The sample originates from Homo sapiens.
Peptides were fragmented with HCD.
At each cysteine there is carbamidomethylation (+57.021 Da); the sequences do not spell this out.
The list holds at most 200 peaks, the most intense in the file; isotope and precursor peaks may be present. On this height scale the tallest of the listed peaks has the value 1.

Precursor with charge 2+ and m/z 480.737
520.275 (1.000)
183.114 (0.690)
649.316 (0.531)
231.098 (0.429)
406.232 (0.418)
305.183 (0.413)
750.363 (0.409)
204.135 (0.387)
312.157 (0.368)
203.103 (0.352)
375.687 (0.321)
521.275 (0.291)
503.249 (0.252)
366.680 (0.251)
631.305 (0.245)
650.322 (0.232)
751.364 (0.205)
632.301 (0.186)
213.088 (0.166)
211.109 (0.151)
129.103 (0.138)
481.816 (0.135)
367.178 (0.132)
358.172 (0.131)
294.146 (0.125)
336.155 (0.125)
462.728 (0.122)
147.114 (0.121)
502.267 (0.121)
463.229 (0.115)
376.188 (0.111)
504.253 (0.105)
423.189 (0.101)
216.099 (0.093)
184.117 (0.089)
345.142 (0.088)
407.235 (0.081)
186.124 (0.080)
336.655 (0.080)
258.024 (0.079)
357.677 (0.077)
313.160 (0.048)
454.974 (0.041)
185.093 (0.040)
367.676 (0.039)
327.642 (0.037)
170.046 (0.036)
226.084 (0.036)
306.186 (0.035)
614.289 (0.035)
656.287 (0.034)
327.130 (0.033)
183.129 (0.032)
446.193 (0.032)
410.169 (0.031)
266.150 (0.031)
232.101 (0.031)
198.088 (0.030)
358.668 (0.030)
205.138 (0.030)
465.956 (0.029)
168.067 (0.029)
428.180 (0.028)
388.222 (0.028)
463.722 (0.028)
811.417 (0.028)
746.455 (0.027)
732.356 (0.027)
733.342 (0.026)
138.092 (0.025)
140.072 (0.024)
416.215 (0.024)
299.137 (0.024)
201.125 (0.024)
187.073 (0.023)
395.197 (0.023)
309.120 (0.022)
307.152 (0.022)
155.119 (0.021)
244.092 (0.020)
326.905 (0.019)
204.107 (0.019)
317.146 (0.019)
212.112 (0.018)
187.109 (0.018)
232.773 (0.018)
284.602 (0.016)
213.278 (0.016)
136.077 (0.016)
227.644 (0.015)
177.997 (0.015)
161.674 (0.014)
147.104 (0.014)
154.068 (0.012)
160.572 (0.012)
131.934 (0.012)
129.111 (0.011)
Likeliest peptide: [-17.0265]-QVTENTTGK
Certainty: 99%
Share of listed intensity explained: 83% | Bond coverage: 7 of 8 | Species: Homo sapiens | Observed mass: 959.459 Da | Order taken from the database: Q1-V2
Assignments: 147.114 y1, 204.135 y2, 305.183 y3, 406.232 y4, 520.275 y5, 649.316 y6, 750.363 y7, 375.687 y7 2+, 211.109 b2, 312.157 b3, 656.287 b6, 129.103 y1-H2O, 186.124 y2-H2O, 187.109 y2-NH3, 388.222 y4-H2O, 502.267 y5-H2O, 503.249 y5-NH3, 631.305 y6-H2O, 732.356 y7-H2O, 733.342 y7-NH3, 366.680 y7-H2O 2+, 416.215 y8-H2O 2+, 294.146 b3-H2O, 423.189 b4-H2O, 183.114 a2, 185.093 int TT-H2O, 198.088 int NT-H2O, 201.125 int VT, 203.103 int TT, 213.088 int TE-H2O, 216.099 int NT, 226.084 int EN-H2O, 231.098 int TE, 244.092 int EN, 299.137 int NTT-H2O, 317.146 int NTT, 327.130 int TEN-H2O, 345.142 int TEN, 446.193 int TENT, 184.117 a2 isotope, 204.107 int TT isotope, 205.138 y2 isotope, 212.112 b2 isotope, 232.101 int TE isotope, 306.186 y3 isotope, 313.160 b3 isotope, 367.178 y7-H2O 2+ isotope, 376.188 y7 2+ isotope, 407.235 y4 isotope, 504.253 y5-NH3 isotope, 521.275 y5 isotope, 650.322 y6 isotope, 751.364 y7 isotope